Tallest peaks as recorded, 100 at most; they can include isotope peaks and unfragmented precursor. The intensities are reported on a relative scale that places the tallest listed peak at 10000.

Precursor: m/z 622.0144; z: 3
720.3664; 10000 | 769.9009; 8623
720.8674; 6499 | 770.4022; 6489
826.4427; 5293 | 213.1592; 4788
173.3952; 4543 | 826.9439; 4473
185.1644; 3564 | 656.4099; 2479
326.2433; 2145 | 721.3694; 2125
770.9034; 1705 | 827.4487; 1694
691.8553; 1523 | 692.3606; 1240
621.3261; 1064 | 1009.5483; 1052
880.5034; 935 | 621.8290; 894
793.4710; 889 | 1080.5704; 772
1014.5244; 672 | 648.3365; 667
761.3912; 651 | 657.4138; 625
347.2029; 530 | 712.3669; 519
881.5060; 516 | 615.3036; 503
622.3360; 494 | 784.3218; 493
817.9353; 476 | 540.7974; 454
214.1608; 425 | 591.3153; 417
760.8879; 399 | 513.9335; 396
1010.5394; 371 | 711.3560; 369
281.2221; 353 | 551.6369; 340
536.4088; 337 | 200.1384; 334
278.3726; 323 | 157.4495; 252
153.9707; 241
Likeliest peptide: VLIVGSNTAESHPVIATR
ID confidence: confident
Close rivals: -
Modifications: none
Elemental formula: C81H138N24O26
Calculated monoisotopic mass: 1863.0214 Da
Error: -0.0 ppm
Explained intensity: 86%
Bonds covered: 12 of 17
Protein's organism: Ferrimicrobium acidiphilum
Neutral mass: 1863.021 Da
Termini: one end was not made by the enzyme
Peaks accounted for: 185.1644 -> a2; 213.1592 -> b2; 214.1608 -> b2 13C; 326.2433 -> b3; 347.2029 -> y3; 540.7974 -> y10(2+); 591.3153 -> y11(2+); 648.3365 -> y12(2+); 656.4099 -> y6; 657.4138 -> y6 13C; 691.8553 -> y13(2+); 692.3606 -> y13(2+) 13C; 711.3560 -> y14-H2O(2+); 720.3664 -> y14(2+); 720.8674 -> y14(2+) 13C; 721.3694 -> y14(2+) 13C2; 760.8879 -> y15-H2O(2+); 761.3912 -> y15-NH3(2+); 769.9009 -> y15(2+); 770.4022 -> y15(2+) 13C; 770.9034 -> y15(2+) 13C2; 793.4710 -> y7; 817.9353 -> y16-NH3(2+); 826.4427 -> y16(2+); 826.9439 -> y16(2+) 13C; 827.4487 -> y16(2+) 13C2; 880.5034 -> y8; 881.5060 -> y8 13C; 1009.5483 -> y9; 1080.5704 -> y10

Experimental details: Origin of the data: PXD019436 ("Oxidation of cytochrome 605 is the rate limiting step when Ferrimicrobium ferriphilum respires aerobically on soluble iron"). Sample: Ferrimicrobium acidiphilum DSM 19497. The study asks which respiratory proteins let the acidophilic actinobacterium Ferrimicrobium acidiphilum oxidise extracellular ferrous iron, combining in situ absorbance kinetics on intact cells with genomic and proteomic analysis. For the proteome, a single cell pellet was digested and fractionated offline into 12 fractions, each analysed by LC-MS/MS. Proteolysis was carried out with trypsin. Instrument and fragmentation method: Orbitrap Fusion, HCD.